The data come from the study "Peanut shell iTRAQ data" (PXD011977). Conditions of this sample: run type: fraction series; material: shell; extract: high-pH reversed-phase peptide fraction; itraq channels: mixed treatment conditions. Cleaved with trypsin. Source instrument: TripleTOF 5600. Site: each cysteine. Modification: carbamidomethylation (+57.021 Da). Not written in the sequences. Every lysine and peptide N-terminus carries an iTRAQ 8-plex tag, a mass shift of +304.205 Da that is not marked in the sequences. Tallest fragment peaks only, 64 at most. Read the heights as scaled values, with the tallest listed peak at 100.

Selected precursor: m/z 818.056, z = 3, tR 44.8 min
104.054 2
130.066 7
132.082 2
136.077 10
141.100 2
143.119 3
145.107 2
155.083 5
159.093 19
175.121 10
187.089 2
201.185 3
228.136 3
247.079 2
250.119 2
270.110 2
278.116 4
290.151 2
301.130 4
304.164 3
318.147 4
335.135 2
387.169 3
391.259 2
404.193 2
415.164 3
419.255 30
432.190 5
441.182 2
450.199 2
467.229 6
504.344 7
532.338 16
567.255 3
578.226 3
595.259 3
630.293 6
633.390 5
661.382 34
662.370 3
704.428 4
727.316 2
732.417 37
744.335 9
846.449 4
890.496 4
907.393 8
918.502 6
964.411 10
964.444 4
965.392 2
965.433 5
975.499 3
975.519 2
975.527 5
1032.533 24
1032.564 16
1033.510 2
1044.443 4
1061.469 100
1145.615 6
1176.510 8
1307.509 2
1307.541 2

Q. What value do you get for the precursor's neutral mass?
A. A neutral mass of 2451.146 Da follows from (m/z − 1.00728) × 3.

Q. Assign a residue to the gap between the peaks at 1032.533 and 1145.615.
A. A residue mass of 113.084, that of leucine or isoleucine (L/I), matches the observed gap of 113.082.

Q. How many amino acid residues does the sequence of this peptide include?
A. 18 amino acid residues.

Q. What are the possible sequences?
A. NLEAWGGLMDPGYNYYER
Conf.: confident

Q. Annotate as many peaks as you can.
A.
175.12 → y1
304.16 → y2
467.23 → y3
630.29 → y4
744.34 → y5
907.39 → y6
964.41 → y7
1061.47 → y8
1176.51 → y9
1307.54 → y10
419.26 → b1
532.34 → b2
661.38 → b3
732.42 → b4
918.50 → b5
975.52 → b6
1032.53 → b7
1145.62 → b8
450.20 → y3-NH3
727.32 → y5-NH3
1044.44 → y8-NH3
391.26 → a1
504.34 → a2
633.39 → a3
704.43 → a4
155.08 → internal-PG
228.14 → internal-GGL
250.12 → internal-YN-CO
270.11 → internal-DPG
278.12 → internal-YN
301.13 → internal-WGG
318.15 → internal-PGY
335.14 → internal-GYN
387.17 → internal-EAW
432.19 → internal-PGYN
104.05 → Imm-M
136.08 → Imm-Y
159.09 → Imm-W

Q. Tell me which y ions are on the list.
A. y1, y2, y3, y4, y5, y6, y7, y8, y9 and y10.

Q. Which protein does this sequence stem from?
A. PLAT domain-containing protein (Ahy_A10g050261, A0A445B8Z9), residues 78 to 95; it is shared, with other genes numbering 1.

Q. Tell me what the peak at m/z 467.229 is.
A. Identity of m/z 467.229: y3 - the last 3 residues (YER), charge 1+.

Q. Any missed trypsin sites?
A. No missed sites.